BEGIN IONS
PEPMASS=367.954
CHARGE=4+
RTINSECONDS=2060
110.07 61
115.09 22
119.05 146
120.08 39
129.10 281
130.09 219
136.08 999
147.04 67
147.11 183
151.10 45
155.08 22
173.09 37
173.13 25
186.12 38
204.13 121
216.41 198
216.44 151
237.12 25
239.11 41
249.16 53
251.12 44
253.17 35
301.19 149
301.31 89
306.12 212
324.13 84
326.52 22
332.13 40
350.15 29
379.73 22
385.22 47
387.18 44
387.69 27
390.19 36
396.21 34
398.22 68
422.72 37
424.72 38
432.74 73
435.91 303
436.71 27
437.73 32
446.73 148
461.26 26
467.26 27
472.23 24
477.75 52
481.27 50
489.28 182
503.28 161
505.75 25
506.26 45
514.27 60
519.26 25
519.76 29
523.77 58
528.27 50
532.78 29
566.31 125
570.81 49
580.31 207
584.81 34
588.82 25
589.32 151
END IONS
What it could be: {"YLRDYSRTIPGK": "high, 99%"}
Chemical formula: C66H105N19O19 | Theoretical neutral mass: 1467.7834 Da | Matched intensity: 47% | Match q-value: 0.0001 | Species: Mus musculus | Observed mass: 1467.787 Da | Residues the ladder does not order: R3-D4, S6-R7
Assignments: 129.10 y1-H2O, 130.09 y1-NH3, 136.08 Y immonium, 147.11 y1, 151.10 y3^2, 155.08 internal-PG, 186.12 y2-H2O, 204.13 y2, 249.16 a2, 301.19 y3, 379.73 y7^2, 385.22 internal-LRD, 398.22 y10^3, 435.91 y11^3, 461.26 y8^2, 477.75 b7^2, 519.26 b8-H2O^2, 519.76 b8-NH3^2, 528.27 b8^2, 584.81 b9^2

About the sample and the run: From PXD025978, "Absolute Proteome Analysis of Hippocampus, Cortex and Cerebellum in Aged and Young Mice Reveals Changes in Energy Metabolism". Source species: Mus musculus. Recorded for this sample: strain: C57BL/10J; extract: SDS lysate, MED FASP LysC and trypsin digest. Enzyme: trypsin. MS/MS on Q Exactive HF, fragmentation by HCD.